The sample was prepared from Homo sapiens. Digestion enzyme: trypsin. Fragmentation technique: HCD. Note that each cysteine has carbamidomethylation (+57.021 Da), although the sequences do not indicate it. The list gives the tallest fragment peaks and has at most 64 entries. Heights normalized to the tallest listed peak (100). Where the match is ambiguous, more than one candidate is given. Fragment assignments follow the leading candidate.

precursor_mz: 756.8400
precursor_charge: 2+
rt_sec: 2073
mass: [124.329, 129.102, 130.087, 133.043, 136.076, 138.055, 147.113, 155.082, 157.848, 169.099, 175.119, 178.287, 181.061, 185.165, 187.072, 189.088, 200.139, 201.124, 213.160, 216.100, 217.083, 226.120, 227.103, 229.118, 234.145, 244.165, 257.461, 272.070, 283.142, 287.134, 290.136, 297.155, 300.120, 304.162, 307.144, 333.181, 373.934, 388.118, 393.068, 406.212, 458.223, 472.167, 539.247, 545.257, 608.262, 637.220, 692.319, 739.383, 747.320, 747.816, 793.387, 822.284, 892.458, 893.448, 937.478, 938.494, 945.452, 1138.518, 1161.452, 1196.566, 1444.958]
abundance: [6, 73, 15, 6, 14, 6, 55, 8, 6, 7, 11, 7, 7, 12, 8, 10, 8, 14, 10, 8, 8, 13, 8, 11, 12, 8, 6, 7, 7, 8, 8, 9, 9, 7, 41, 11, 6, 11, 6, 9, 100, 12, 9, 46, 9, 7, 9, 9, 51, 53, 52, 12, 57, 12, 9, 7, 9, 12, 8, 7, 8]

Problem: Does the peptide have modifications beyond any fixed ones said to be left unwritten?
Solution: Yes, it is modified: deamidation on N5.

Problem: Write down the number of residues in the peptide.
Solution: 14 amino acid residues.

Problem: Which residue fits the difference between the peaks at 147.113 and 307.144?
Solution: Measured gap 160.031 versus residue mass 160.031: a match to cysteine (C) with carbamidomethylation.

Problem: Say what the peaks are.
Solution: 147.113: y1, 307.144: y2, 406.212: y3, 793.387: y7, 892.458: y8, 1138.518: y10, 692.319: y13(2+), 217.083: b2, 129.102: y1-H2O, 130.087: y1-NH3, 300.120: b3-H2O, 472.167: b5-H2O, 189.088: a2, 290.136: a3, 287.134: internal-TGQ, 133.043: imm(C(cam))

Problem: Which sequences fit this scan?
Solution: ESTGN(deam)MVTGQTVCK [99%]

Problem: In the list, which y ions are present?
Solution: y1, y2, y3, y7, y8, y10 and y13.

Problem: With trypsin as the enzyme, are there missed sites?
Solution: It has none.